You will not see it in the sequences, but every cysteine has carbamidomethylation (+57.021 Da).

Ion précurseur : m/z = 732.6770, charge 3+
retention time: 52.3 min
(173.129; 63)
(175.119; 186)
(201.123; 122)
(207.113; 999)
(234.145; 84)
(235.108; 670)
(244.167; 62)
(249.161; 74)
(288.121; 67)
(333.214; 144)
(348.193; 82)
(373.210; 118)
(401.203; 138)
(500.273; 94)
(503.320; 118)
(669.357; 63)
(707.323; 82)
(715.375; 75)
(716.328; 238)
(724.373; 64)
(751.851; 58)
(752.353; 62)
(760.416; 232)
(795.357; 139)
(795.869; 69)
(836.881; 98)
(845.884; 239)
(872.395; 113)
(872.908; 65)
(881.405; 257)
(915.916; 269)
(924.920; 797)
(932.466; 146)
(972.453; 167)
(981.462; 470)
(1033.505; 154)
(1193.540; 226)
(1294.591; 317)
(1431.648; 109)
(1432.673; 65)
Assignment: AYLSATSAHTCTGDGNAMVLR
Estimated confidence: 0.99
Alternative assignments: -
Calculated mass: 2195.0099 Da
Mass error: -0.3 ppm
Matched intensity: 84%
Cleavages seen: 13 of 20
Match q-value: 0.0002
Observed mass: 2195.009 Da
Ions assigned:
* 207.113 = a2
* 924.920 = y18 2+
* 235.108 = b2
* 981.462 = y19 2+
* 1294.591 = y12
* 915.916 = y18-H2O 2+
* 881.405 = y17 2+
* 845.884 = y16 2+
* 716.328 = y13 2+
* 760.416 = y7
* 1193.540 = y11
* 175.119 = y1
* 972.453 = y19-H2O 2+
* 1033.505 = y10
* 932.466 = y9
* 795.357 = y15 2+
* 201.123 = internal LS
* 373.210 = internal LSAT
* 872.395 = y17-H2O 2+
* 1431.648 = y13
* 836.881 = y16-H2O 2+
* 348.193 = b3
* 707.323 = y13-H2O 2+
* 173.129 = internal LS-CO
* 752.353 = y14 2+ isotope
* 751.851 = y14 2+

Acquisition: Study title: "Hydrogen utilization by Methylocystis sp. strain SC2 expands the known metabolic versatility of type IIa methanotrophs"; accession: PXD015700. Sample organism: Methylocystis hydrogenophila. Sample conditions: strain: SC2; material: cells. The sample was digested using trypsin. The measurements were made on Q Exactive.